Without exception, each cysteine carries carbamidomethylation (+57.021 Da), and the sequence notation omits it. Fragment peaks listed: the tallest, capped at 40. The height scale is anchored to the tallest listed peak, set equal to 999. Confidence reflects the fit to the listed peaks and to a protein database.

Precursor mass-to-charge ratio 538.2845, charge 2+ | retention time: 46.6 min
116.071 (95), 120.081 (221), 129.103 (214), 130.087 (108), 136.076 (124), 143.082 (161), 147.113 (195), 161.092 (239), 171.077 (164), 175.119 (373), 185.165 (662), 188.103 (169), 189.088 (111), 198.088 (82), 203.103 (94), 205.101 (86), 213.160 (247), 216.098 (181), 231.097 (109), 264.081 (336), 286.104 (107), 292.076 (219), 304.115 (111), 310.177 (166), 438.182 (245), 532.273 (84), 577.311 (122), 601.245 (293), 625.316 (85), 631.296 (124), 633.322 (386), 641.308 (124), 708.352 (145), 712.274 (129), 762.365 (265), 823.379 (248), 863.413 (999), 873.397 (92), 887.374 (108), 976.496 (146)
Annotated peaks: y(7) at 863.41, a(2) at 185.17, y(5) at 633.32, y(1) at 175.12, y(6) at 762.37, b(2) at 213.16, y(8) at 976.50, y(4) at 532.27
First choice: VLTETEIDR (confidence 99%)
Modifications: none; Formula: C45H78N12O18; Intensity explained: 39%; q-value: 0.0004; Protein match: Proteasome subunit alpha type (732998, Q1HPR1); Observed mass: 1074.554 Da; Order not fixed by the main ion series: E6-D8

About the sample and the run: The sample comes from Bombyx mori. Recorded for this sample: material: whole animal; time: pupa, day 3 post-pupation; stage: pupa. Proteolysis: trypsin. Acquisition: HCD on Orbitrap Exploris 480.